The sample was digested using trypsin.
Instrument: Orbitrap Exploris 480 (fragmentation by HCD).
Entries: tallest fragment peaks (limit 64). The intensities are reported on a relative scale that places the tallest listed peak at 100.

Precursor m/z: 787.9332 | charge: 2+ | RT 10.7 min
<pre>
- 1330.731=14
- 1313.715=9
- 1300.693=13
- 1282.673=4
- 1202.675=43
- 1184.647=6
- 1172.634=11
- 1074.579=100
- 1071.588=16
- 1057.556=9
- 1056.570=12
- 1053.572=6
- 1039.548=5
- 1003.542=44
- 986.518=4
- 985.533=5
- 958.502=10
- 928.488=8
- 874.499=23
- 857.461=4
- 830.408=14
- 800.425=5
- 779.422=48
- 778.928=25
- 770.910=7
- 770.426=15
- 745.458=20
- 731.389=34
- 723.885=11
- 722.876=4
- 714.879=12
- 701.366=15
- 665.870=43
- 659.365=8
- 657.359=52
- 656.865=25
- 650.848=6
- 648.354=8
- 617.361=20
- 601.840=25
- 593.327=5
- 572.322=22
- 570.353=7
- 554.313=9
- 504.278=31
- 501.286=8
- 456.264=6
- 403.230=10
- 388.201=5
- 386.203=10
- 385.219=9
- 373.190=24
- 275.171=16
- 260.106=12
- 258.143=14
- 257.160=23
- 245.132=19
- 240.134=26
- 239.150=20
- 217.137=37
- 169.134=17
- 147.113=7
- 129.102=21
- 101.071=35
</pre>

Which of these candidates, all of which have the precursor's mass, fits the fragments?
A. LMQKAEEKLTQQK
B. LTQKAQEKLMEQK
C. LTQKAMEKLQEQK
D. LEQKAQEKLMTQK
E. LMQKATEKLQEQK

LMQKAEEKLTQQK (A). Compare the matched b and y ions: 26 for A, 6 for B, 6 for C, 6 for D and 16 for E.

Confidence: 99%
Peak identities:
| m/z | ion |
|---|---|
| 1074.579 | y9 |
| 657.359 | y11-NH3++ |
| 779.422 | p-NH3++ |
| 1003.542 | y8 |
| 1202.675 | y10 |
| 665.870 | y11++ |
| 217.137 | a2 |
| 101.071 | imm Q |
| 731.389 | y12++ |
| 504.278 | y4 |
| 778.928 | p-H2O++ |
| 656.865 | y11-H2O++ |
| 601.840 | y10++ |
| 373.190 | b3 |
| 874.499 | y7 |
| 257.160 | y2-H2O |
| 572.322 | b5 |
| 129.102 | y1-H2O |
| 617.361 | y5 |
| 745.458 | y6 |
| 245.132 | b2 |
| 1071.588 | b9 |
| 275.171 | y2 |
| 701.366 | b6 |
| 830.408 | b7 |
| 258.143 | y2-NH3 |
| 1330.731 | y11 |
| 1300.693 | b11 |
| 714.879 | b12++ |
| 1056.570 | y9-H2O |
| 260.106 | internal MQ |
| 1172.634 | b10 |
| 958.502 | b8 |
| 386.203 | y3-NH3 |
| 403.230 | y3 |
| 1313.715 | y11-NH3 |
| 1057.556 | y9-NH3 |
| 554.313 | b5-H2O |
| 385.219 | y3-H2O |
| 501.286 | b4 |
| 147.113 | y1 |
| 1053.572 | b9-H2O |
| 650.848 | b11++ |
| 388.201 | internal MQK |
| 593.327 | y10-NH3++ |
| 985.533 | y8-H2O |
| 986.518 | y8-NH3 |
| 722.876 | y12-NH3++ |
| 1282.673 | b11-H2O |